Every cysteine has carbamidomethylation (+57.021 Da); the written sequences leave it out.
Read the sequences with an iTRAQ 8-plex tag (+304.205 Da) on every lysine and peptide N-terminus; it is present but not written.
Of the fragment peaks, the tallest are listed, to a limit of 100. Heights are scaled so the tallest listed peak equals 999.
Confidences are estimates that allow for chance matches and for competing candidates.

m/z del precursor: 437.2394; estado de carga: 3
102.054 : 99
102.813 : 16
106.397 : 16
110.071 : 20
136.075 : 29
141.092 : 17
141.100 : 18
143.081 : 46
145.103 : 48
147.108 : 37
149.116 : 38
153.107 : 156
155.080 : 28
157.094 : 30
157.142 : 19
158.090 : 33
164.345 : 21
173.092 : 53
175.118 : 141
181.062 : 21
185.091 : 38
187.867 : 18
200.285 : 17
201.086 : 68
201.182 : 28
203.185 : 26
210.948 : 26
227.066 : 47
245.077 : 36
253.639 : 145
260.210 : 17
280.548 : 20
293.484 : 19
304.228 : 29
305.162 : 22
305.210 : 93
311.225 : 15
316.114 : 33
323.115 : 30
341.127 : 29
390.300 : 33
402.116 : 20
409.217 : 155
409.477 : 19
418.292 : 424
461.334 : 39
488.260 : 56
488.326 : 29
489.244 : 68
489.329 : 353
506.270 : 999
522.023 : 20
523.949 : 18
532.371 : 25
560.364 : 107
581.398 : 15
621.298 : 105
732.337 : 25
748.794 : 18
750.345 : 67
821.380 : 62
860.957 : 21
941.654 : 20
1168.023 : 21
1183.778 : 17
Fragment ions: {"175.118": "y1+ +R", "409.217": "y3+ +SF", "506.270": "y4+ +P", "253.639": "y4++", "621.298": "y5+ +D", "750.345": "y6+ +E", "821.380": "y7+ +A", "418.292": "b1+ +L", "489.329": "b2+ +A", "560.364": "b3+ +A", "158.090": "y1-NH3+", "305.162": "y2-NH3+", "488.260": "y4-H2O+", "489.244": "y4-NH3+", "732.337": "y6-H2O+", "390.300": "a1+", "461.334": "a2+", "532.371": "a3+", "143.081": "internal AA", "157.094": "internal PS-CO", "173.092": "internal AE-CO", "185.091": "internal PS", "201.086": "internal AE", "227.066": "internal ED-H2O", "245.077": "internal ED", "316.114": "internal AED", "102.054": "imm(E)", "305.210": "whole tag"}
Proposed peptides: {"LAAEDPSFR": "99%"}
Elemental formula: C51[13C]7H92N15[15N]O18; Calculated mass: 1308.6981 Da; Mass error: -1.3 ppm; Matched intensity: 78%; Order not fixed by the main ion series: S7-F8

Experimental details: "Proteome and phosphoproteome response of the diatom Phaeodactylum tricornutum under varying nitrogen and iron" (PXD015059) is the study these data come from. Sample species: Phaeodactylum tricornutum. Recorded for this sample: material: cells; fraction: fraction 2. Source instrument: LTQ Orbitrap Velos.